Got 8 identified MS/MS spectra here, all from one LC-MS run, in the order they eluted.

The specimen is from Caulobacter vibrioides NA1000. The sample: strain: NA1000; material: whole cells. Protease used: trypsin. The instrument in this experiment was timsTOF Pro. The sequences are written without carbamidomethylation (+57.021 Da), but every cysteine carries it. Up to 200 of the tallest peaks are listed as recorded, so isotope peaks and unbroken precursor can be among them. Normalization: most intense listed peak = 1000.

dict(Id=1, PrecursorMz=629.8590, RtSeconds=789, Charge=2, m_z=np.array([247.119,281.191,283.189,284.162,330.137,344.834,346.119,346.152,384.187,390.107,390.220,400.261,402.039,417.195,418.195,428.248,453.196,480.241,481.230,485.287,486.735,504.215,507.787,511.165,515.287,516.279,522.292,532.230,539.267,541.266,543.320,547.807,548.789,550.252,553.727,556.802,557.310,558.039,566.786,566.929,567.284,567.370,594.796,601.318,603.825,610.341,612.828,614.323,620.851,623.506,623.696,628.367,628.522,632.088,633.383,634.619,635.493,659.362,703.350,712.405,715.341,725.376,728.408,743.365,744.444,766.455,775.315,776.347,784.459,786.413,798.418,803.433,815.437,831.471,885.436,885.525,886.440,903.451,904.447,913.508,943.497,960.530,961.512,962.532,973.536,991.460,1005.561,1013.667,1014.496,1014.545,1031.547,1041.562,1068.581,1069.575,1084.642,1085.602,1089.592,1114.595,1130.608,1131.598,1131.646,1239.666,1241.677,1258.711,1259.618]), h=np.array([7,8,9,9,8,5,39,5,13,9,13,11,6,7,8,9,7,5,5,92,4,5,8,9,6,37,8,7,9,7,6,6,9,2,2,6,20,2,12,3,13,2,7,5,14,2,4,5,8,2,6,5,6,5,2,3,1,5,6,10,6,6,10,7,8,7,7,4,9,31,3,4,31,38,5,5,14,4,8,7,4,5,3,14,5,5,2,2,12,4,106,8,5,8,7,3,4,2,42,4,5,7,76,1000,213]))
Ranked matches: {"KVAESIREQAK": "fairly confident, 90%"}
Modifications: none
Bond coverage: 8 of 10
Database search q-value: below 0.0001
From protein: Transcription termination/antitermination protein NusG (nusG, A0A0H3CCY8)
Fragment matches: y6+ 744.444, y7+ 831.471, y9+ 1031.547, y9++ 516.279, y10+ 1130.608, b4+ 428.248, b5+ 515.287, b7+ 784.459, b8+ 913.508, b9+ 1041.562, b10++ 556.802, y5-NH3+ 614.323, y8-NH3+ 943.497, b7-H2O+ 766.455, b10-H2O++ 547.807, parent-H2O++ 620.851, parent+ 1258.711
Apparently also in the isolation window: AGCGVSKDPAAAR, 2+, precursor 630.31. Ions: b4+ 346.119, y5+ 485.287, y7+ 728.408, y8+ 815.437

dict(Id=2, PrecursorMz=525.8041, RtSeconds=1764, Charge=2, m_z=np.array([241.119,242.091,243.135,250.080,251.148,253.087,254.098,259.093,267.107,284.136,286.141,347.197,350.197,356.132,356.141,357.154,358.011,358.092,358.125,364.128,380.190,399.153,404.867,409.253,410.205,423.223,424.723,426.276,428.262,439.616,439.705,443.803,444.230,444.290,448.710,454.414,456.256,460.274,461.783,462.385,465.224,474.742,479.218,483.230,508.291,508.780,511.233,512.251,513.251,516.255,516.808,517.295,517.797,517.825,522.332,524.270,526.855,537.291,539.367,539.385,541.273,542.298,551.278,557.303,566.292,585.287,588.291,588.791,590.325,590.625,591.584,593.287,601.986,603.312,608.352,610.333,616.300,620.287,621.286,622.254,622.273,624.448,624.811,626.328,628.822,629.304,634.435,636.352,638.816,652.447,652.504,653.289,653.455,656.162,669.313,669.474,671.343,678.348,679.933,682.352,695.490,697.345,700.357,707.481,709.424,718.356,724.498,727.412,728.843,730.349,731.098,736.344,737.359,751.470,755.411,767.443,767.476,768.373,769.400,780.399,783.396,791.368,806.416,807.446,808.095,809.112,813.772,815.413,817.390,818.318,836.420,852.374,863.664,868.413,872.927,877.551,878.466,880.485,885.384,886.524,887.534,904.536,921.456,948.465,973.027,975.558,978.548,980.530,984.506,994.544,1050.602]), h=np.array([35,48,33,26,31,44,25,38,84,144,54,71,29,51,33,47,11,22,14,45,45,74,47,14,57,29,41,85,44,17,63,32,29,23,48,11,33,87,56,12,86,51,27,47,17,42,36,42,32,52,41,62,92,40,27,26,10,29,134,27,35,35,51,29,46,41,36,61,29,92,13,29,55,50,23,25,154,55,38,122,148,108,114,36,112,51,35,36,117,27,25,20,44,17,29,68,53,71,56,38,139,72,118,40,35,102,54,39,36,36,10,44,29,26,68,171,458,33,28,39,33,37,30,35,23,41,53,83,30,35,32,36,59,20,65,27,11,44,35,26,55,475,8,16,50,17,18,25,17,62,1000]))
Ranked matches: {"RVLGLLDHQ": "confident, 99%"}
Modifications: none
Bond coverage: 6 of 8
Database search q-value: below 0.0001
From protein: Acyl-CoA dehydrogenase (CCNA_02128, A0A0H3CB66)
Fragment matches: y2+ 284.136, y4+ 512.251, y6+ 682.352, b4+ 426.276, b5+ 539.367, b6+ 652.447, b7+ 767.476, b8+ 904.536, y2-NH3+ 267.107, b4-NH3+ 409.253, b5-NH3+ 522.332, b6-H2O+ 634.435, b8-H2O+ 886.524, parent-H2O++ 516.808, parent-NH3++ 517.295, parent+ 1050.602

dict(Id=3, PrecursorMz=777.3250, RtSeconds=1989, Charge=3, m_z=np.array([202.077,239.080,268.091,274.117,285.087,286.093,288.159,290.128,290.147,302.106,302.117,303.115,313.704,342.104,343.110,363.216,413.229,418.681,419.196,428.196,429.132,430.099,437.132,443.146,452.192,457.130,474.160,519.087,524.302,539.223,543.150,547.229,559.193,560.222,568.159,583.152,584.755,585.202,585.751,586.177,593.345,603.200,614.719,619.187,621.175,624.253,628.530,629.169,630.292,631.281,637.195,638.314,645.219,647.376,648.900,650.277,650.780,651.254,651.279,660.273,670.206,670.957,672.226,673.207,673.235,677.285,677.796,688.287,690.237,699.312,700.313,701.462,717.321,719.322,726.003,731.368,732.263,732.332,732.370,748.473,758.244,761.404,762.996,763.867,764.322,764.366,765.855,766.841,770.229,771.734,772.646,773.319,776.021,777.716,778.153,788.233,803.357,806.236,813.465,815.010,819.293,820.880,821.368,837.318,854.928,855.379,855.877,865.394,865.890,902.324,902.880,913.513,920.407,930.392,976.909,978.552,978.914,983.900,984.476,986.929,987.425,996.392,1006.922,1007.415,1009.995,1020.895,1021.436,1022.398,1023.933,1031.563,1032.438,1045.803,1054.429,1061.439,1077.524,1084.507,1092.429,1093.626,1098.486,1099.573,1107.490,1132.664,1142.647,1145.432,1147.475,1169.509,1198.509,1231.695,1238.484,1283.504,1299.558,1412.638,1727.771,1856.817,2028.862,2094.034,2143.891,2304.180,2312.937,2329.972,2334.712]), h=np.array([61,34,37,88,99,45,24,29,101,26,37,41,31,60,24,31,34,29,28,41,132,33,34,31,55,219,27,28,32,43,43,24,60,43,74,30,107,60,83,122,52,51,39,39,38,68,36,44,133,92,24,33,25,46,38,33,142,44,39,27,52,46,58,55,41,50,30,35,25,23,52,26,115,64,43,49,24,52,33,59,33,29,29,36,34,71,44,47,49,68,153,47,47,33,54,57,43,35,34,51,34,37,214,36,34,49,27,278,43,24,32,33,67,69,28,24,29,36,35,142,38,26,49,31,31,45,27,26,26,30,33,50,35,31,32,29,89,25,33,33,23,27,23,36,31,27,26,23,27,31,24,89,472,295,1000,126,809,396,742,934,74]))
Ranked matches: {"WDGDESDILMGQEHSPQDDR": "confident, 99%"}
Modifications: none
Bond coverage: 11 of 19
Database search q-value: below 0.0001
From protein: Glycosyltransferase family 99 protein WbsX (CCNA_00669, A0A0H3C4C1)
Fragment matches: y2+ 290.147, y5+ 630.292, y6+ 717.321, y10++ 584.755, y11+ 1299.558, y11++ 650.277, y12+ 1412.638, y14++ 820.880, y15+ 1727.771, y16+ 1856.817, y18+ 2028.862, y19+ 2143.891, b2+ 302.117, b4+ 474.160, b5+ 603.200, b6+ 690.237, y6-H2O+ 699.312, y15-H2O++ 855.379, y16-NH3++ 920.407, b5-H2O+ 585.202, b6-H2O+ 672.226, a2+ 274.117, parent+ 2329.972, internal GQEH 452.192, b6-H2O+ 13C 673.235, y15-H2O++ 13C 855.877

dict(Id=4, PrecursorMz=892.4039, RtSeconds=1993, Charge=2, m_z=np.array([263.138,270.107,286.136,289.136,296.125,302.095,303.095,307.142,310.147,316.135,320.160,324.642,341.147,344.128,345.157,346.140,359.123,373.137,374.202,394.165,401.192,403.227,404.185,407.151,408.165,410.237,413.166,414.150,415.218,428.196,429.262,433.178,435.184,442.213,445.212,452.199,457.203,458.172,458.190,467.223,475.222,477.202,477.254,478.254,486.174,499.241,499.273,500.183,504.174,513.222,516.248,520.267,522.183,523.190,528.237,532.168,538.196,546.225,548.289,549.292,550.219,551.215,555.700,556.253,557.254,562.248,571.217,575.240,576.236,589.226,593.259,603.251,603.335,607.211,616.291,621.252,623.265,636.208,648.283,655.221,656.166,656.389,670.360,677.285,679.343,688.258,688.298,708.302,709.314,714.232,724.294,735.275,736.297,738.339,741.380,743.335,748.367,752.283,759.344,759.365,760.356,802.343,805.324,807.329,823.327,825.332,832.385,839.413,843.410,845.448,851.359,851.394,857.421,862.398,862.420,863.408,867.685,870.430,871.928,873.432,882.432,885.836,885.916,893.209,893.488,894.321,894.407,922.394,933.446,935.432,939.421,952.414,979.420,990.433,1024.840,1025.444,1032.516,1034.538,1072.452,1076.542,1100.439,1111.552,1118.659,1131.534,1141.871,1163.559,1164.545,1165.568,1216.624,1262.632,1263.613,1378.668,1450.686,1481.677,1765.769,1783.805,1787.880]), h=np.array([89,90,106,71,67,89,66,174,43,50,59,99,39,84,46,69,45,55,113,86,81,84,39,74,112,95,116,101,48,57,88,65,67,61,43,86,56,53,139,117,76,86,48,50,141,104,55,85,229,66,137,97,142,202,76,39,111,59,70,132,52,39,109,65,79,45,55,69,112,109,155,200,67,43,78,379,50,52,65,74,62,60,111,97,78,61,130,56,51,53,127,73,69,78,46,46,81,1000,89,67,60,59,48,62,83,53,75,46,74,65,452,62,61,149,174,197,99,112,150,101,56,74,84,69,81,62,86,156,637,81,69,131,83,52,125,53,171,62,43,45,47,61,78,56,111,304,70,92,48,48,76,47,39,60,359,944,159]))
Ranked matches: {"YGDADVMVAGGAEAAVCK": "confident, 99%"}
Modifications: only the fixed ones
Bond coverage: 11 of 17
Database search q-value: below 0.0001
From protein: 3-oxoacyl-[acyl-carrier-protein] synthase 2 (CCNA_01750, A0A0H3CA77)
Fragment matches: y2+ 307.142, y4+ 477.254, y5+ 548.289, y7+ 748.367, y9+ 862.398, y10+ 933.446, y10++ 467.223, y11+ 1032.516, y12+ 1163.559, y13+ 1262.632, b4+ 407.151, b5+ 522.183, b6+ 621.252, b7+ 752.283, b8+ 851.359, b9+ 922.394, b10+ 979.420, y17-NH3++ 802.343, b5-H2O+ 504.174, b6-H2O+ 603.251, a6+ 593.259, a7+ 724.294, a9+ 894.407, parent+ 1783.805, internal DVM 346.140, internal DVMV 445.212

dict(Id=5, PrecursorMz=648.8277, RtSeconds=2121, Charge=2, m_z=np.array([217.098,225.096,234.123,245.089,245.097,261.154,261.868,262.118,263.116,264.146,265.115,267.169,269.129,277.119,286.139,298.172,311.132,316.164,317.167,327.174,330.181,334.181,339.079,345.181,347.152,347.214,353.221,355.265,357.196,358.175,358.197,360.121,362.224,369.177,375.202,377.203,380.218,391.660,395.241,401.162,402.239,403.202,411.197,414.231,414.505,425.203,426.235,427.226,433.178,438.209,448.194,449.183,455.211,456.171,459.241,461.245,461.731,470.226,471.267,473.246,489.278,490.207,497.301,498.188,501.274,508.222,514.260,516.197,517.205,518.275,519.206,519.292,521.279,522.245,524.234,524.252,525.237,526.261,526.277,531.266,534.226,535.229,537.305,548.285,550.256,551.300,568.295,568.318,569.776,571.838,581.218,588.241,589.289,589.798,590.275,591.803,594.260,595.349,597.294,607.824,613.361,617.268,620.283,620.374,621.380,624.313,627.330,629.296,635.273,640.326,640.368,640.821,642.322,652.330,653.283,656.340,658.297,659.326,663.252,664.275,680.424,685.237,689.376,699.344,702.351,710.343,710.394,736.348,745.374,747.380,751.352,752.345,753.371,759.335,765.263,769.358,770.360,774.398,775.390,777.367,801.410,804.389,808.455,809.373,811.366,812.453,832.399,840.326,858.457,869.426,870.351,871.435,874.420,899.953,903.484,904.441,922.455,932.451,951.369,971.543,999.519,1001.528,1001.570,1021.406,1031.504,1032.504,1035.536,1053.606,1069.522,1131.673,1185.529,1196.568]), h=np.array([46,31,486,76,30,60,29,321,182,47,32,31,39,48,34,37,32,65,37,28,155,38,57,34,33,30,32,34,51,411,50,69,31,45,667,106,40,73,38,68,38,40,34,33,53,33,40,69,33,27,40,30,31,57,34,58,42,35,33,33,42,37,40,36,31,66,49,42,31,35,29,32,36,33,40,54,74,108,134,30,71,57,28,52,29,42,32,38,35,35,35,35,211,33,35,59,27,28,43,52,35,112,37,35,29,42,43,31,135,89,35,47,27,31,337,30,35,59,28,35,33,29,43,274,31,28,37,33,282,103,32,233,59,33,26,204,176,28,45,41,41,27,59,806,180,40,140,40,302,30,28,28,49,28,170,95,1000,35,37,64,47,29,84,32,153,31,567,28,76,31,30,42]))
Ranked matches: {"NFIIGVEM[Oxidation]TEK": "confident, 99%"}
Modifications: oxidation on M8
Bond coverage: 8 of 10
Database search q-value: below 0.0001
From protein: Protein GrpE (grpE, B8GXP4)
Fragment matches: y3+ 377.203, y4+ 524.234, y5+ 653.283, y6+ 752.345, y7+ 809.373, y8+ 922.455, y8++ 461.731, y9+ 1035.536, y9++ 518.275, y10++ 591.803, b2+ 262.118, b3+ 375.202, y5-H2O+ 635.273, y7-CH4SO+ 745.374, y8-CH4SO+ 858.457, y8-H2O+ 904.441, y9-CH4SO+ 971.543, b2-NH3+ 245.089, b3-H2O+ 357.196, b3-NH3+ 358.175, b4-NH3+ 471.267, a2+ 234.123, a3+ 347.214, parent-NH3++ 640.326, internal GVE 286.139, internal GVEM[Oxidation] 433.178

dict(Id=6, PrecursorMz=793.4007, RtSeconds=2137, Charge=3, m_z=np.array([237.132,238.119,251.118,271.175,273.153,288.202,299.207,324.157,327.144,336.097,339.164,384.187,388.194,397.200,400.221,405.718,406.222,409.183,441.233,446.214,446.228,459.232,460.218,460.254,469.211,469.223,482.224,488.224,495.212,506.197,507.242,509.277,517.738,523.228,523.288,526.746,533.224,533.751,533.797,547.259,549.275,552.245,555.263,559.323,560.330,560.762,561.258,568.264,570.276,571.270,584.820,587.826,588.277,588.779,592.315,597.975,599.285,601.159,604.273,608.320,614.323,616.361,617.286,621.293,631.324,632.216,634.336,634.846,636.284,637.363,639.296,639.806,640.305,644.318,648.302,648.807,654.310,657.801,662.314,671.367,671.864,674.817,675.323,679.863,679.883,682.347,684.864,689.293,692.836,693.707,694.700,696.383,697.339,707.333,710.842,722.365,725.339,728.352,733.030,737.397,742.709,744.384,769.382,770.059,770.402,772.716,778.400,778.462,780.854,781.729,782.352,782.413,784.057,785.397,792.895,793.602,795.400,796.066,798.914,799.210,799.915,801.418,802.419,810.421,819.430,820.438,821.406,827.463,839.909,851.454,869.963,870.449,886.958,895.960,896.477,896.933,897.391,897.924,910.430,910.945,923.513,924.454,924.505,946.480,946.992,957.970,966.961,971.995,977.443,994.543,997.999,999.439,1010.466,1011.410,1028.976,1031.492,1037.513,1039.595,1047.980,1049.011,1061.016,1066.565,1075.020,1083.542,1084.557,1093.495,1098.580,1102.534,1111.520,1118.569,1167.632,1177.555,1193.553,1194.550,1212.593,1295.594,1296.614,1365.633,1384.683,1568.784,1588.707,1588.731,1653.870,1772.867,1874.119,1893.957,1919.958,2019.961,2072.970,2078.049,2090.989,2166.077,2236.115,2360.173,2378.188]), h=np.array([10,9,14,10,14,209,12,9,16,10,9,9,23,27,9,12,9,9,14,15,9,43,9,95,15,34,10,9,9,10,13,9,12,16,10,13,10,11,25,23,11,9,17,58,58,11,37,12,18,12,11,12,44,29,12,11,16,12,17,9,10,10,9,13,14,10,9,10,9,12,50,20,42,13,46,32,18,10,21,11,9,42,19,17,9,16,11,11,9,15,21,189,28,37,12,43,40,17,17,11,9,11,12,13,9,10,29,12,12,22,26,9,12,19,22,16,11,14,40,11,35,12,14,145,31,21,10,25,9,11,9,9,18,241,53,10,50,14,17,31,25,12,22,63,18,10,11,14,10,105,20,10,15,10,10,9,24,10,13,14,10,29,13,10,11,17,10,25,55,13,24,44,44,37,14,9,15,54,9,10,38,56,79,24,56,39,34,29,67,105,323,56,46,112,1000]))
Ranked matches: {"AAASWTHGDLTTTAALNHVGDLR": "confident, 99%"}
Modifications: none
Bond coverage: 18 of 22
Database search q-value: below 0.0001
From protein: TonB-dependent outer membrane receptor (CCNA_02792, A0A0H3CBJ1)
Fragment matches: y2+ 288.202, y4+ 460.254, y5+ 559.323, y6+ 696.383, y7+ 810.421, y7++ 405.718, y8+ 923.513, y9+ 994.543, y12++ 634.336, y13++ 684.864, y15++ 798.914, y16+ 1653.870, y17++ 895.960, y18++ 946.480, y19+ 2078.049, y20+++ 722.365, y21+ 2236.115, y21++ 1118.569, b6+ 588.277, b7+ 725.339, b8+ 782.352, b9+ 897.391, b10+ 1010.466, b11+ 1111.520, b14++ 692.836, b15++ 728.352, b16+ 1568.784, b18++ 910.430, b21+ 2090.989, b22++ 1102.534, y2-NH3+ 271.175, y7-NH3++ 397.200, y17-H2O++ 886.958, b5-H2O+ 469.223, b6-H2O+ 570.276, b7-H2O+ 707.333, b11-H2O+ 1093.495, b11-H2O++ 547.259, b13-H2O+ 1295.594, b13-H2O++ 648.302, b21-H2O+ 2072.970, a7+ 697.339, parent+ 2378.188, internal HVGD 409.183, y7++ 13C 406.222, b13-H2O++ 13C 648.807

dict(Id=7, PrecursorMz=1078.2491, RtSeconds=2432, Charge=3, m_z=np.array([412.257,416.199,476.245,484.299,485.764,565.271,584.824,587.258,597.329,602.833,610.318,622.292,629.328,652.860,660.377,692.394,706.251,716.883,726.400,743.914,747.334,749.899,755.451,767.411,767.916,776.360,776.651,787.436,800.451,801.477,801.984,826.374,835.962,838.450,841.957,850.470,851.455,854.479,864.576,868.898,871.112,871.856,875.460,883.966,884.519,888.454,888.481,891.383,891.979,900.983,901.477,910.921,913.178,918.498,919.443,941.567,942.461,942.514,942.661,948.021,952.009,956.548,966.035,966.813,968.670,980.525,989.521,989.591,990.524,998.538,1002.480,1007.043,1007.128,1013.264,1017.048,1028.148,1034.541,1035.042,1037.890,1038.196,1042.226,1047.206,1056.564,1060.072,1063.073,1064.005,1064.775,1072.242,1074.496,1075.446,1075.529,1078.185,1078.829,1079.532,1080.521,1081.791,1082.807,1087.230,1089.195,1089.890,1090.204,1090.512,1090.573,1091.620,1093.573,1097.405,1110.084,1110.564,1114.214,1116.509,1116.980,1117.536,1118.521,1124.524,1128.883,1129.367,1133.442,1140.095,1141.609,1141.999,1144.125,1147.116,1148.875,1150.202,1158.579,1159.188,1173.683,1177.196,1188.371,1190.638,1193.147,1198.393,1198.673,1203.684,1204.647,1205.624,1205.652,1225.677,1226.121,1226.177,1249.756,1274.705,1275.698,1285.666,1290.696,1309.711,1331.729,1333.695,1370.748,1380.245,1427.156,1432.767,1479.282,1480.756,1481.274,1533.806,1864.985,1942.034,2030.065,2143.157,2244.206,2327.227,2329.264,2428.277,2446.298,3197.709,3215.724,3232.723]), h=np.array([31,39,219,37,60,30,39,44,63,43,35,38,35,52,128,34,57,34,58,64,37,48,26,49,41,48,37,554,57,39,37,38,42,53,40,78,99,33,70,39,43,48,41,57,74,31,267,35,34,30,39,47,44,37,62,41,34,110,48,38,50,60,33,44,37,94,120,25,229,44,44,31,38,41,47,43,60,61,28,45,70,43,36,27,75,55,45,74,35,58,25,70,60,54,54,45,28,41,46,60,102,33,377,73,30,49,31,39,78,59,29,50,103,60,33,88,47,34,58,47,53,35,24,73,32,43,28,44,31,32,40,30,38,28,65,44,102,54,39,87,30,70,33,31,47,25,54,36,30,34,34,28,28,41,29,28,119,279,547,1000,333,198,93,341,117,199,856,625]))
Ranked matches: {"NAILANTRTPITAFNTTTGAITTTPTISDVR": "fairly confident, 90%"}
Modifications: none
Bond coverage: 14 of 30
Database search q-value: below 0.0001
From protein: TonB-dependent outer membrane receptor ChvT (chvT, A0A0H3CCA6)
Fragment matches: y4+ 476.245, y7+ 787.436, y8+ 888.481, y9+ 989.521, y10+ 1090.573, y11+ 1203.684, y12+ 1274.705, y13+ 1331.729, y14+ 1432.767, y14++ 716.883, y15+ 1533.806, y15++ 767.411, y20++ 1034.541, b4+ 412.257, b6+ 597.329, b8+ 854.479, b16++ 850.470, b17++ 900.983, b20+ 2030.065, b21+ 2143.157, b22+ 2244.206, b24+ 2446.298, y12-NH3++ 629.328, y25-H2O++ 1309.711, b13-H2O++ 660.377, b16-NH3++ 841.957, b17-H2O++ 891.979, b18-H2O++ 942.514, b19-NH3+ 1942.034, b20-NH3++ 1007.043, b21-H2O++ 1063.073, b23-H2O+ 2327.227, b24-H2O+ 2428.277, b27-NH3++ 1370.748, parent-H2O+++ 1072.242, parent+ 3232.723, y15++ 13C 767.916, b17++ 13C 901.477, y20++ 13C 1035.042, y12+ 13C 1275.698

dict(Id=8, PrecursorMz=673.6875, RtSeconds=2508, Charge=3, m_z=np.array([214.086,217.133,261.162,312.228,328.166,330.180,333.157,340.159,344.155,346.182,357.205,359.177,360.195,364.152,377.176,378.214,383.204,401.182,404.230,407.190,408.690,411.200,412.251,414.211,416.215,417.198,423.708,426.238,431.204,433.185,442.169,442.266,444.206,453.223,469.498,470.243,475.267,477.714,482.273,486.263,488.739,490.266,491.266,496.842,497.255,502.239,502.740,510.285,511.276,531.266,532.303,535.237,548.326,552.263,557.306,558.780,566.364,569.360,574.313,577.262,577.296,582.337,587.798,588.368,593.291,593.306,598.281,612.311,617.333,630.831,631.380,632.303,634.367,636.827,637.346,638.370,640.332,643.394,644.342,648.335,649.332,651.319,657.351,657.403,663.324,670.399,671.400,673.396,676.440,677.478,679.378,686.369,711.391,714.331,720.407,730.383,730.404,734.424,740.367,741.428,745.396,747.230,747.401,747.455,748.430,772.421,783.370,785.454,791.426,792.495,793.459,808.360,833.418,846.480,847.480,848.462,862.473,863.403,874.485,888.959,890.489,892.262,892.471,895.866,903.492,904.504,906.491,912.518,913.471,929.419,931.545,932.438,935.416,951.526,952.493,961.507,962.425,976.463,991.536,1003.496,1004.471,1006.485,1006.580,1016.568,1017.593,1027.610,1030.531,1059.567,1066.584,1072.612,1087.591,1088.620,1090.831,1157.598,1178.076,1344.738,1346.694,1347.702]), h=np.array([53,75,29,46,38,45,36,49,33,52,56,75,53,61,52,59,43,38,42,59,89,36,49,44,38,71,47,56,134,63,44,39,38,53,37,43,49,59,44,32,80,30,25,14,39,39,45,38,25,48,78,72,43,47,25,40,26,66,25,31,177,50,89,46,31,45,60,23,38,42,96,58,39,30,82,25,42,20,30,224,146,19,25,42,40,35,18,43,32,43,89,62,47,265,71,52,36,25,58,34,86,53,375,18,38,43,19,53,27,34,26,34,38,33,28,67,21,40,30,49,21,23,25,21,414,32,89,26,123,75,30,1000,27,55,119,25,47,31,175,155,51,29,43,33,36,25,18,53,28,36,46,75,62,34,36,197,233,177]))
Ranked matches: {"DRHAAYFAALGVVASSVER": "confident, 99%"}
Modifications: none
Bond coverage: 11 of 18
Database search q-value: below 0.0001
From protein: Adenylosuccinate lyase (CCNA_02572, A0A0H3CCG5)
Fragment matches: y4+ 490.266, y5+ 577.296, y6+ 648.335, y7+ 747.401, y8+ 846.480, y9+ 903.492, y10+ 1016.568, y11+ 1087.591, y18++ 952.493, b6+ 714.331, b7++ 431.204, b8+ 932.438, b9++ 502.239, b10++ 558.780, b12++ 636.827, b13++ 686.369, y7-NH3+ 730.383, b9++ 13C 502.740, y8+ 13C 847.480, y9+ 13C 904.504